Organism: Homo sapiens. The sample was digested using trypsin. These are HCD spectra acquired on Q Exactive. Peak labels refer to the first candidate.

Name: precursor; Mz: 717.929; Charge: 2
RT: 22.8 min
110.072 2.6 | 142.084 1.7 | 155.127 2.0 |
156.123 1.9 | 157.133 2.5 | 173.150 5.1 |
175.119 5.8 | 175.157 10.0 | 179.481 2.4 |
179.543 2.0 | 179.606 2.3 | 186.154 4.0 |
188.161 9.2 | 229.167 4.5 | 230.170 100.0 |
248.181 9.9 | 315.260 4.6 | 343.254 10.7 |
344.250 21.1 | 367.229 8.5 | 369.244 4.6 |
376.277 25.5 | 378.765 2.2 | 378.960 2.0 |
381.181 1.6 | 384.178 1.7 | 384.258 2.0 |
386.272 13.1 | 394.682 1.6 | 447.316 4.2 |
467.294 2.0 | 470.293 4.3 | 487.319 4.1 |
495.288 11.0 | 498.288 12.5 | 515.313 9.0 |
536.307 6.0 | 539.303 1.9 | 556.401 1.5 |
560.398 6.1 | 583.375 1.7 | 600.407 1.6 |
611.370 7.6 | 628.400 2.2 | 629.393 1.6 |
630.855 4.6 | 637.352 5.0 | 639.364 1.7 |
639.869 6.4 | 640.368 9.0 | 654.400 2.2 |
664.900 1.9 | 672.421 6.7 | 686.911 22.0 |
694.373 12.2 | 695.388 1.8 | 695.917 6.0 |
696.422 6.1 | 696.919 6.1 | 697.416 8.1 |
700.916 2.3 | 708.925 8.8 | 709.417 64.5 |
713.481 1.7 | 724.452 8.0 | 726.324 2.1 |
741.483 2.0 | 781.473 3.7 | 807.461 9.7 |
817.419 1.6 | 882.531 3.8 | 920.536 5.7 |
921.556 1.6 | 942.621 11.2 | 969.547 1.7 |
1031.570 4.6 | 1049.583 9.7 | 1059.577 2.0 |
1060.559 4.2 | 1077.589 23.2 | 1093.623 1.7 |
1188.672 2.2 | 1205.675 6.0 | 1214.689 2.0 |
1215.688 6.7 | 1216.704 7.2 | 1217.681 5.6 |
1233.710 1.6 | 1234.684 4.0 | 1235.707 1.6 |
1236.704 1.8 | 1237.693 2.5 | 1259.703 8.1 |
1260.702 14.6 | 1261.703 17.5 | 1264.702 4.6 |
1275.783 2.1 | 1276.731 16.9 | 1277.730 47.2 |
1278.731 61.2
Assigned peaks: 376.277: y1, 536.307: y2, 637.352: y3, 694.373: y4, 807.461: y5, 920.536: y6, 1049.583: y7, 386.272: b1, 515.313: b2, 628.400: b3, 741.483: b4, 1059.577: b7, 1031.570: y7-H2O, 498.288: b2-NH3, 611.370: b3-NH3, 724.452: b4-NH3, 781.473: b5-NH3, 882.531: b6-NH3, 487.319: a2, 600.407: a3, 708.925: p-H2O++, 709.417: p-NH3++, 230.170: cleaved tag
Sequence: (+229.16)-REILGTC(+57.02)K(+229.16) (confidence 0.99)
Chemical formula: C56[13C]8H113N15[15N]2O17S
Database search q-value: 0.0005
Source protein: Vinculin (VCL, P18206)
Species: Homo sapiens
Precursor neutral mass: 1433.843 Da